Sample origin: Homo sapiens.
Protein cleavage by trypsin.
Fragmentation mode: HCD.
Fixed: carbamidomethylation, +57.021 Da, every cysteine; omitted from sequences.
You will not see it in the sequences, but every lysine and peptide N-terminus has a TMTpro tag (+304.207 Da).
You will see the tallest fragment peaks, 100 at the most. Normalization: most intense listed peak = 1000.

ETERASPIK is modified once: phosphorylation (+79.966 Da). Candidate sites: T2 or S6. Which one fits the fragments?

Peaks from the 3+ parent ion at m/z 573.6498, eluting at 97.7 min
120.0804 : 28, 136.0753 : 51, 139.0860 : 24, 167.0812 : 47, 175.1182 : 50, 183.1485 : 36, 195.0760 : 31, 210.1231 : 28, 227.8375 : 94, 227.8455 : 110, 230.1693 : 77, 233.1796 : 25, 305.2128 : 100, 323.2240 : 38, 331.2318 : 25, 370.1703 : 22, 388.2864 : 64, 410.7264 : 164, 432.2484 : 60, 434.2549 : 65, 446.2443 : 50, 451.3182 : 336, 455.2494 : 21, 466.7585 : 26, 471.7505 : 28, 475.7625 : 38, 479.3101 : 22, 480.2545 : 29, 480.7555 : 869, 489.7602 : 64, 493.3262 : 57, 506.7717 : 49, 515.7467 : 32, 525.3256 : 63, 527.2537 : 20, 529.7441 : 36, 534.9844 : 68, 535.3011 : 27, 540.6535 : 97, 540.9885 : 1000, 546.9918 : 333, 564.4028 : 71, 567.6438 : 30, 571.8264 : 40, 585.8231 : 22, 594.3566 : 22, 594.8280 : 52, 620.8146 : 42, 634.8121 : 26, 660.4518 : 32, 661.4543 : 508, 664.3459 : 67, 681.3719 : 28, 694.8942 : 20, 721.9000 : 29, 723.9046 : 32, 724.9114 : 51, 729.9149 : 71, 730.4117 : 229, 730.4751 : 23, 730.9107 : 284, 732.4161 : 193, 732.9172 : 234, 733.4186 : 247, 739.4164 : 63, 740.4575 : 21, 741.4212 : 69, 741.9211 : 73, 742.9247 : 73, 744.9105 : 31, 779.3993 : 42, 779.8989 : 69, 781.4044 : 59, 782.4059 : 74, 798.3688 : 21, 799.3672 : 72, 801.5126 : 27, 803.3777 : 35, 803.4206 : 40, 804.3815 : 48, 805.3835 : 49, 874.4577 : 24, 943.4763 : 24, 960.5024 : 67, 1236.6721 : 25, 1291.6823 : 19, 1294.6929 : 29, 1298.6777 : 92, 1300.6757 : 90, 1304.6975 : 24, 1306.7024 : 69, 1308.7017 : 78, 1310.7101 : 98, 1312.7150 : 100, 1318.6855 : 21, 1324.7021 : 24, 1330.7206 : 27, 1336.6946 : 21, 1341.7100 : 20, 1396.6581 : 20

The peptide is ETERAS[Phospho]PIK, with the modification on S6. The site that agrees with b4 2+ at 410.7264, b5 2+ at 446.2443 and b3 at 664.3459 is S6 and not T2.

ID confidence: 0.99
Matched peaks: 305.2128 [cleaved tag], 331.2318 [y3 2+], 410.7264 [b4 2+], 434.2549 [b1], 446.2443 [b5 2+], 451.3182 [y1], 479.3101 [y6-H3PO4 2+], 480.7555 [b6-H3PO4 2+], 529.7441 [b6 2+], 535.3011 [b2], 540.9885 [p-H3PO4 3+], 564.4028 [y2], 567.6438 [p-H2O 3+], 585.8231 [b8-H3PO4 2+], 594.3566 [y8-H3PO4 2+], 634.8121 [b8 2+], 661.4543 [y3], 664.3459 [b3], 730.4751 [y4-H3PO4], 801.5126 [y5-H3PO4], 803.4206 [b4-NH3], 874.4577 [b5-NH3], 960.5024 [b6-H3PO4]